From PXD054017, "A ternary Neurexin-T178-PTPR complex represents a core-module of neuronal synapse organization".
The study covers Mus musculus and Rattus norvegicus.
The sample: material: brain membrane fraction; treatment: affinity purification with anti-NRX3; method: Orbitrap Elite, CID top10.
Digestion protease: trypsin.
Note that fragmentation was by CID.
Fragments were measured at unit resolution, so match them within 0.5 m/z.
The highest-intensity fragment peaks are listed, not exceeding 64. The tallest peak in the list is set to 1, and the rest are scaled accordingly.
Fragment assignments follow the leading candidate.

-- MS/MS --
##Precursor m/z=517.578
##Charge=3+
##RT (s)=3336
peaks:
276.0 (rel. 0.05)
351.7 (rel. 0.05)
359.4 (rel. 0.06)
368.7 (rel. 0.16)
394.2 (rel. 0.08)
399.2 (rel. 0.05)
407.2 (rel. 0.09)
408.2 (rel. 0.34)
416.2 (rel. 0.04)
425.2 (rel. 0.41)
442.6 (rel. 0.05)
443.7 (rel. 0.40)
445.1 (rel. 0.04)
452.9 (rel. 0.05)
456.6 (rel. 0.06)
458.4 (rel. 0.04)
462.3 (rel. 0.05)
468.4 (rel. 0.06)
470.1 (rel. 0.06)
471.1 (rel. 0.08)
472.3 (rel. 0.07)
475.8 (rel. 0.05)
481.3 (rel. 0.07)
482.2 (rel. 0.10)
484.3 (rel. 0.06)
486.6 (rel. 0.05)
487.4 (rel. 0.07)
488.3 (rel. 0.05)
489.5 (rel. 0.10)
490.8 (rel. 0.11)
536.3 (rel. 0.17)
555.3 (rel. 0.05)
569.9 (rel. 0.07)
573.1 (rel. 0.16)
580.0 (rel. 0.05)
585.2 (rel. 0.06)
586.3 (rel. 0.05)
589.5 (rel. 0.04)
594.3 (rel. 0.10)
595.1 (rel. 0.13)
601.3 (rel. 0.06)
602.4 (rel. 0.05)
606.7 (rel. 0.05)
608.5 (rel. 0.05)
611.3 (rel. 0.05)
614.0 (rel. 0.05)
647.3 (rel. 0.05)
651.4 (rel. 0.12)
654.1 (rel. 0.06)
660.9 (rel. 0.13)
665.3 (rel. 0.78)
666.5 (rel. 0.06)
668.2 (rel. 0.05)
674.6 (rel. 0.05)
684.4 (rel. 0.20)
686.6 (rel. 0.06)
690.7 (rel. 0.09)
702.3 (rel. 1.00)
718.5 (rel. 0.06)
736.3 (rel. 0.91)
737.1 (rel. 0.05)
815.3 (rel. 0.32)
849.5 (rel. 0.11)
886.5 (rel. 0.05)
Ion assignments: y3 at 407.2, y4 at 536.3, y5 at 665.3, y6 at 736.3, y6(2+) at 368.7, y7 at 849.5, y7(2+) at 425.2, y12(2+) at 660.9, b4 at 445.1, b7 at 702.3, b8 at 815.3, b8(2+) at 408.2, b9 at 886.5, b9(2+) at 443.7, b11(2+) at 573.1, b6-H2O at 555.3, y6 M+1 at 737.1
Interpretation: TEITGAEIAEEMEK (very high, 99%)
Theoretical neutral mass: 1549.7182 Da; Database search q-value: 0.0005; Order not fixed by the main ion series: T1-E2, I3-T4, G5-E7, M12-K14